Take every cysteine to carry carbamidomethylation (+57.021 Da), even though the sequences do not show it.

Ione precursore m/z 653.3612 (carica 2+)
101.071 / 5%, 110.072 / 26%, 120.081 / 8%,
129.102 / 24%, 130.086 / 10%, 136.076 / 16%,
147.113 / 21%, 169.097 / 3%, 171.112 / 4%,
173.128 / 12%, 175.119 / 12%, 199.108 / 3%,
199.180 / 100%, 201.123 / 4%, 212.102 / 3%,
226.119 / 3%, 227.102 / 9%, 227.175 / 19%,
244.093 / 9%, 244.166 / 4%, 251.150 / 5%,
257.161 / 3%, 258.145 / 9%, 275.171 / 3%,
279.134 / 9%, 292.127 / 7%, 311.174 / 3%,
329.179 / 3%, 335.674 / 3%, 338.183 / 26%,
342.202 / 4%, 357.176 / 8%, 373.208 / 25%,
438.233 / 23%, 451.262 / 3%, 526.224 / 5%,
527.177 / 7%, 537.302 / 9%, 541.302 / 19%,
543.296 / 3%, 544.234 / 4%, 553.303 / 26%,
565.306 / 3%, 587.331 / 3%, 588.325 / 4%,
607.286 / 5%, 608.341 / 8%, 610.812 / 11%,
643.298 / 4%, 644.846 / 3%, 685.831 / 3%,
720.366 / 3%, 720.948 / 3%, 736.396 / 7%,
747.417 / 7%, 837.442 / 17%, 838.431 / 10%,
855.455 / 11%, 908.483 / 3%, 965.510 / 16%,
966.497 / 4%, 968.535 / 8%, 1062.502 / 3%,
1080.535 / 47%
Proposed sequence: TVHINSIPAPEK (confidence 99%)
Elemental formula: C58H96N16O18
Calculated mass: 1304.7089 Da
Bonds covered: 7 of 11
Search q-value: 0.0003
Taxon: Mus musculus
What each peak is: imm(H) at 110.07; y1-18 at 129.10; y1-17 at 130.09; y1 at 147.11; a2 at 173.13; b2 at 201.12; y2-18 at 258.15; b3 at 338.18; y3 at 373.21; b4 at 451.26; y5 at 541.30; y10(2+) at 553.30; b5 at 565.31; p-17(2+) at 644.85; b7-18 at 747.42; y8-18 at 837.44; y8-17 at 838.43; y8 at 855.46; y9 at 968.54

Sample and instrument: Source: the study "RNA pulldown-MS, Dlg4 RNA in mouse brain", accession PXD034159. The sample analysed here came from Mus musculus. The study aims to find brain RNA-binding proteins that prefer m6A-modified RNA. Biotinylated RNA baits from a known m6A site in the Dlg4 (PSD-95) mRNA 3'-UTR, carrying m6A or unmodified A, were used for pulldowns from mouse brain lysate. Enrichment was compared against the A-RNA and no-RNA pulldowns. Sample conditions: material: brain lysate; extract: RNA pulldown eluate (biotin elution). Protease used: trypsin. Note that the instrument was Q Exactive HF.